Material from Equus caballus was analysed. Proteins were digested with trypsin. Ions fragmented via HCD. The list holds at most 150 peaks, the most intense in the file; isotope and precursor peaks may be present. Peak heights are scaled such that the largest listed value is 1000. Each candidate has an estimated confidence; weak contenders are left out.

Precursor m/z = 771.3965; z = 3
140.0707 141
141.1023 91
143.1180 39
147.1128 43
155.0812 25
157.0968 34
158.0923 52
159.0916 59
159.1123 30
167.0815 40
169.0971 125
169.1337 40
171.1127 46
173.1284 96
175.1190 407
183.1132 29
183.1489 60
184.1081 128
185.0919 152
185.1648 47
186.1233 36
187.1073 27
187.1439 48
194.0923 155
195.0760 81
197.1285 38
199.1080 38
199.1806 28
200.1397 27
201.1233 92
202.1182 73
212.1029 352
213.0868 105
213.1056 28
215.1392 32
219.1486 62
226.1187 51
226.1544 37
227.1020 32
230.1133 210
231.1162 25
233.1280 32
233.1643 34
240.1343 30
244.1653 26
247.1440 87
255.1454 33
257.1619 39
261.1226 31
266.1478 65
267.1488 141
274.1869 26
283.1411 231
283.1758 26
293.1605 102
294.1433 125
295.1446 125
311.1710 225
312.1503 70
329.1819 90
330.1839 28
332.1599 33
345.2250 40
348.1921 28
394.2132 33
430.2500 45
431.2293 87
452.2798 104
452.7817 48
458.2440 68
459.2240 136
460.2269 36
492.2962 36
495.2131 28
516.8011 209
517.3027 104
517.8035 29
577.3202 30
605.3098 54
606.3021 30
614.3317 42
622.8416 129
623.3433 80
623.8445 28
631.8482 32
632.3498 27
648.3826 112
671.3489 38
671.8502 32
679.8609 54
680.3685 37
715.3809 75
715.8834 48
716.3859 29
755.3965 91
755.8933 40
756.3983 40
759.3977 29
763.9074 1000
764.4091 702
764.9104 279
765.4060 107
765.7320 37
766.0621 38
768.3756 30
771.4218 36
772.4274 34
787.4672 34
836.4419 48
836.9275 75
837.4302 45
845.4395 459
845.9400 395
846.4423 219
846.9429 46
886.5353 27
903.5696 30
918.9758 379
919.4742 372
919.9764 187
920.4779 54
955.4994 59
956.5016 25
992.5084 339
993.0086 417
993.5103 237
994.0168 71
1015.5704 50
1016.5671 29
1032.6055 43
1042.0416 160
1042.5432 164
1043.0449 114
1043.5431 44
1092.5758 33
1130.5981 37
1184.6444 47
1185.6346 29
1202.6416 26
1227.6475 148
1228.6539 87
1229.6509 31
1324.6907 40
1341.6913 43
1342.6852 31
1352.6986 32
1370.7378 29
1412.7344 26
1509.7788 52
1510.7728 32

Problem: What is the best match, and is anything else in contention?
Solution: QTVFFYPANPDEVRGVFAVR
Confidence in the match: firm

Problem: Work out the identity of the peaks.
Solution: 763.91 (y14(2+)), 764.41 (y14(2+) iso1), 845.44 (y15(2+)), 993.01 (y17(2+) iso1), 175.12 (y1), 845.94 (y15(2+) iso1), 918.98 (y16(2+)), 919.47 (y16(2+) iso1), 212.10 (b2-H2O), 992.51 (y17(2+)), 764.91 (y14(2+) iso2), 993.51 (y17(2+) iso2), 283.14 (internal-PAN), 311.17 (b3-H2O), 846.44 (y15(2+) iso2), 230.11 (b2), 516.80 (y9(2+)), 919.98 (y16(2+) iso2), 1042.54 (y18(2+) iso1), 1042.04 (y18(2+)), 1227.65 (y11-NH3), 267.15 (internal-FF-CO), 459.22 (b4-NH3), 622.84 (y11(2+)), 169.10 (internal-PA), 295.14 (internal-FF), 1043.04 (y18(2+) iso2), 648.38 (y6), 765.41 (y14(2+) iso3), 213.09 (b2-NH3), 517.30 (y9(2+) iso1), 452.28 (y8(2+)), 173.13 (internal-TV-CO), 201.12 (internal-TV), 755.40 (y14-NH3(2+)), 141.10 (internal-PA-CO), 329.18 (b3), 247.14 (internal-VF), 1228.65 (y11-NH3 iso1), 623.34 (y11(2+) iso1), 715.38 (y13(2+)), 836.93 (y15-NH3(2+)), 202.12 (a2), 994.02 (y17(2+) iso3), 458.24 (b4-H2O), 219.15 (internal-VF-CO), 920.48 (y16(2+) iso3), 679.86 (y12(2+)), 605.31 (b5-H2O), 158.09 (y1-NH3), 1509.78 (y14-NH3), 1015.57 (y9-NH3), 452.78 (y8(2+) iso1), 715.88 (y13(2+) iso1), 836.44 (y15-H2O(2+)), 171.11 (internal-AV), 846.94 (y15(2+) iso3), 837.43 (y15-NH3(2+) iso1), 1043.54 (y18(2+) iso3), 1341.69 (y12-NH3), 614.33 (y11-NH3(2+)), 756.40 (y14-NH3(2+) iso2), 345.23 (y3), 755.89 (y14-NH3(2+) iso1), 257.16 (y2-NH3), 143.12 (internal-AV-CO), 671.35 (y12-NH3(2+)), 680.37 (y12(2+) iso1), 1130.60 (y10-NH3), 460.23 (b4-NH3 iso1), 492.30 (y4), 157.10 (internal-GV), 1092.58 (y19(2+)), 332.16 (internal-YPA), 394.21 (internal-VFF), 233.13 (internal-YP-CO), 671.85 (y12-NH3(2+) iso1), 1510.77 (y14-NH3 iso1), 261.12 (internal-YP), 1229.65 (y11-NH3 iso2), 1342.69 (y12-NH3 iso1), 768.38 (b6-H2O), 716.39 (y13(2+) iso2), 517.80 (y9(2+) iso2), 183.11 (internal-TV-H2O), 1016.57 (y9-NH3 iso1), 623.84 (y11(2+) iso2), 213.11 (b2-H2O iso1), 330.18 (internal-TVF-H2O), 348.19 (internal-TVF), 1412.73 (y13-NH3), 274.19 (y2), 231.12 (b2 iso1)

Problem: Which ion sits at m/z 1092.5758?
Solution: Peak at m/z 1092.5758, assigned y19(2+): the last 19 residues (TVFFYPANPDEVRGVFAVR), charge 2+.